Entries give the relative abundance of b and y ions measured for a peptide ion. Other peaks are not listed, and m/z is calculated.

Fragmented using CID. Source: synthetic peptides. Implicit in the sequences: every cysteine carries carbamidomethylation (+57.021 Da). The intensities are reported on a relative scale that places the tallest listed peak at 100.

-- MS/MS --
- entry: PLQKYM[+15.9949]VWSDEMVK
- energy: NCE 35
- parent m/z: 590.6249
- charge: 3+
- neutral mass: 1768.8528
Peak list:
{189.1145, 1} y3(2+) / {211.1441, 10} b2 / {246.1812, 2} y2
{311.1493, 2} y5(2+) / {315.6841, 1} b5(2+) / {339.2027, 9} b3
{354.6653, 1} y6(2+) / {377.2217, 4} y3 / {389.2018, 6} b6(2+)
{438.7360, 7} b7(2+) / {447.7049, 9} y7(2+) / {467.2976, 3} b4
{497.2391, 2} y8(2+) / {506.2643, 15} y4 / {531.7757, 16} b8(2+)
{570.7568, 4} y9(2+) / {575.2917, 7} b9(2+) / {621.2913, 8} y5
{630.3610, 3} b5 / {632.8052, 12} b10(2+) / {652.2885, 3} y10(2+)
{697.3265, 7} b11(2+) / {708.3232, 37} y6 / {716.3360, 22} y11(2+)
{762.8467, 7} b12(2+) / {777.3964, 6} b6 / {780.3653, 100} y12(2+)
{812.3809, 7} b13(2+) / {836.9073, 58} y13(2+) / {876.4648, 10} b7
{894.4026, 28} y7 / {993.4710, 6} y8 / {1062.5441, 1} b8
{1140.5063, 1} y9 / {1149.5762, 1} b9 / {1264.6030, 1} b10
{1303.5697, 3} y10 / {1393.6456, 1} b11 / {1431.6647, 1} y11
{1524.6862, 1} b12

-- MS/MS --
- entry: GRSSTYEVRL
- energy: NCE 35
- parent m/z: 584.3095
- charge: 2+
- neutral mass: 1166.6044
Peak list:
{214.1299, 3} b2 / {245.1244, 1} b5(2+) / {288.2030, 2} y2
{301.1619, 1} b3 / {340.1923, 1} y5(2+) / {387.2714, 83} y3
{388.1939, 11} b4 / {391.1774, 1} b7(2+) / {434.2322, 1} y7(2+)
{440.7116, 1} b8(2+) / {477.7482, 1} y8(2+) / {489.2416, 3} b5
{516.3140, 4} y4 / {518.7621, 36} b9(2+) / {555.7988, 1} y9(2+)
{652.3049, 8} b6 / {679.3774, 6} y5 / {780.4250, 5} y6
{781.3475, 100} b7 / {867.4570, 7} y7 / {880.4159, 11} b8
{954.4891, 16} y8 / {1036.5171, 1} b9 / {1110.5902, 1} y9

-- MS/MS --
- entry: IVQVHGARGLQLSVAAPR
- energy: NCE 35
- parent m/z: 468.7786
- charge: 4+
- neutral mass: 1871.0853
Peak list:
{136.5895, 1} y2(2+) / {172.1080, 1} y3(2+) / {175.1190, 2} y1
{207.6266, 7} y4(2+) / {213.1598, 11} b2 / {257.1608, 8} y5(2+)
{272.1717, 13} y2 / {287.8400, 2} b8(3+) / {289.1765, 2} b5(2+)
{300.6768, 3} y6(2+) / {306.8471, 1} b9(3+) / {341.2183, 3} b3
{343.2088, 26} y3 / {353.2057, 1} b7(2+) / {357.2189, 1} y7(2+)
{387.2280, 13} b11(3+) / {414.2459, 100} y4 / {421.2481, 2} y8(2+)
{424.9227, 18} b12(3+) / {431.2563, 5} b8(2+) / {432.5896, 4} y13(3+)
{440.2867, 19} b4 / {453.9334, 98} b13(3+) / {459.7670, 50} b9(2+)
{478.2759, 1} y14(3+) / {486.9562, 6} b14(3+) / {506.3009, 15} y10(2+)
{510.6352, 25} b15(3+) / {513.3143, 41} y5 / {516.3091, 1} b10(2+)
{553.9849, 46} y16(3+) / {577.3456, 7} b5 / {580.3384, 40} b11(2+)
{584.3515, 3} y11(2+) / {587.0077, 21} y17(3+) / {600.3464, 19} y6
{634.3671, 1} b6 / {636.8804, 53} b12(2+) / {648.3807, 2} y13(2+)
{680.3964, 62} b13(2+) / {705.4042, 1} b7 / {713.4304, 1} y7
{716.9102, 1} y14(2+) / {729.9306, 13} b14(2+) / {765.4492, 3} b15(2+)
{800.9677, 1} b16(2+) / {830.4737, 1} y16(2+) / {841.4890, 1} y8
{861.5054, 1} b8 / {1031.6108, 1} b10

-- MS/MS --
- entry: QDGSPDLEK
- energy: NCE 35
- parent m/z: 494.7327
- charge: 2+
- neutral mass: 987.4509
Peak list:
{147.1128, 1} y1 / {244.0928, 4} b2 / {276.1554, 3} y2
{301.1143, 4} b3 / {301.1632, 4} y5(2+) / {344.6792, 2} y6(2+)
{373.1900, 2} y7(2+) / {388.1463, 3} b4 / {389.2395, 6} y3
{430.7034, 1} y8(2+) / {504.2664, 3} y4 / {600.2260, 2} b6
{601.3192, 100} y5 / {688.3512, 2} y6 / {713.3101, 1} b7
{745.3727, 13} y7 / {842.3527, 1} b8 / {860.3996, 2} y8

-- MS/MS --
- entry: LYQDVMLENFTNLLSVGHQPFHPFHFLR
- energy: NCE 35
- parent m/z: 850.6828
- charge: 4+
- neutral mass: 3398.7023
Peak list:
{277.1547, 2} b2 / {288.2030, 1} y2 / {360.2030, 1} y5(2+)
{405.2133, 3} b3 / {435.2714, 1} y3 / {442.5682, 1} y10(3+)
{488.2545, 1} y11(3+) / {507.2617, 1} y12(3+) / {520.2402, 5} b4
{540.2845, 1} y13(3+) / {569.2952, 2} y14(3+) / {572.3303, 3} y4
{599.3195, 6} y9(2+) / {619.3086, 11} b5 / {663.3488, 2} y10(2+)
{682.6989, 6} y17(3+) / {716.3814, 9} y18(3+) / {719.3987, 4} y5
{731.8782, 3} y11(2+) / {750.3491, 9} b6 / {760.3889, 13} y12(2+)
{765.4042, 11} y19(3+) / {809.9232, 9} y13(2+) / {816.4515, 7} y6
{846.4327, 1} y21(3+) / {862.0933, 1} b22(3+) / {863.4332, 4} b7
{884.1274, 62} y22(3+) / {894.4442, 1} b23(3+) / {909.9812, 12} y15(2+)
{927.8076, 100} y23(3+) / {943.4670, 1} b24(3+) / {953.5104, 3} y7
{966.5232, 4} y16(2+) / {989.1533, 3} b25(3+) / {992.4758, 5} b8
{999.1727, 29} y25(3+) / {1023.5447, 6} y17(2+) / {1038.0170, 1} b18(2+)
{1038.1761, 1} b26(3+) / {1074.0685, 10} y18(2+) / {1096.2134, 5} y27(3+)
{1100.5789, 2} y8 / {1102.0463, 4} b19(2+) / {1106.5187, 2} b9
{1147.6027, 6} y19(2+) / {1150.5726, 2} b20(2+) / {1197.6316, 2} y9
{1204.6241, 3} y20(2+) / {1224.1068, 2} b21(2+) / {1253.5870, 1} b10
{1269.1455, 2} y21(2+) / {1292.6362, 1} b22(2+) / {1325.6875, 4} y22(2+)
{1325.6902, 4} y10 / {1354.6348, 1} b11 / {1391.2078, 1} y23(2+)
{1414.6969, 1} b24(2+) / {1440.7419, 1} y24(2+) / {1462.7491, 1} y11
{1468.6777, 1} b12 / {1483.2263, 1} b25(2+) / {1556.7605, 1} b26(2+)
{1562.2847, 1} y26(2+) / {1581.7617, 1} b13 / {1694.8458, 1} b14